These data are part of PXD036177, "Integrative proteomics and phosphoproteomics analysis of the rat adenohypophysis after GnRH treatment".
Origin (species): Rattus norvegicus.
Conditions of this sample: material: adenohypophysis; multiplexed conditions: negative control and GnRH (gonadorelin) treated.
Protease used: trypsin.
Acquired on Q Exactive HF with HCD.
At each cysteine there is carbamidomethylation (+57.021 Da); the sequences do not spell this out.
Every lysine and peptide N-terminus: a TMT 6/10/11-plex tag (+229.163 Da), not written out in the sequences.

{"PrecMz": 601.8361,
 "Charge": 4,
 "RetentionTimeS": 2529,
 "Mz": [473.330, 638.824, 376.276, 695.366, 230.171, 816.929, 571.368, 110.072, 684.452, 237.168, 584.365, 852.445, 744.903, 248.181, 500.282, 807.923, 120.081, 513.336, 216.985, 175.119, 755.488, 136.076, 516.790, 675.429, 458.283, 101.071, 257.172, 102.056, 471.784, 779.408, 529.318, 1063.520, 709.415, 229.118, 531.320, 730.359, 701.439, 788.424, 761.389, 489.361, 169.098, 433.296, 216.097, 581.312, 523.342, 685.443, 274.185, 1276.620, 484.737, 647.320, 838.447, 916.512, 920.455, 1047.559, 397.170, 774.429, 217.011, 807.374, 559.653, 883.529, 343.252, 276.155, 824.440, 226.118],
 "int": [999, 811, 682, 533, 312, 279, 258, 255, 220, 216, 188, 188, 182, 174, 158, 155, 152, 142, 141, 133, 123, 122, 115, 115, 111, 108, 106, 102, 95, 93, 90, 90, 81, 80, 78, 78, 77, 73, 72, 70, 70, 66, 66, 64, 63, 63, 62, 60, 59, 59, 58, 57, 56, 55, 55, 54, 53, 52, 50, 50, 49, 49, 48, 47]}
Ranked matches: {"RVTFPSDEDIVSGAVEPK": "confident, 99%"}
PTMs: only the fixed ones | Elemental formula: C101[13C]8H176N24[15N]2O34 | Mass error: +4.2 ppm | Intensity explained: 58% | Cleavages seen: 10 of 17 | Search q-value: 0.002 | From protein: Protein phosphatase 1 regulatory subunit 37 (Ppp1r37, B2RYF1) | Neutral mass: 2403.315 Da
Fragment annotation:
- y2, 473.33
- b9++, 638.82
- y1, 376.28
- b10++, 695.37
- cleaved tag, 230.17
- b13++, 816.93
- y2++, 237.17
- y3-H2O, 584.37
- b14++, 852.45
- b11++, 744.90
- b13-H2O++, 807.92
- imm(F), 120.08
- b7++, 516.79
- imm(E), 102.06
- b12-H2O++, 779.41
- internal DI, 229.12
- y4, 701.44
- b12++, 788.42
- internal SGA, 216.10
- b8++, 581.31
- b9, 1276.62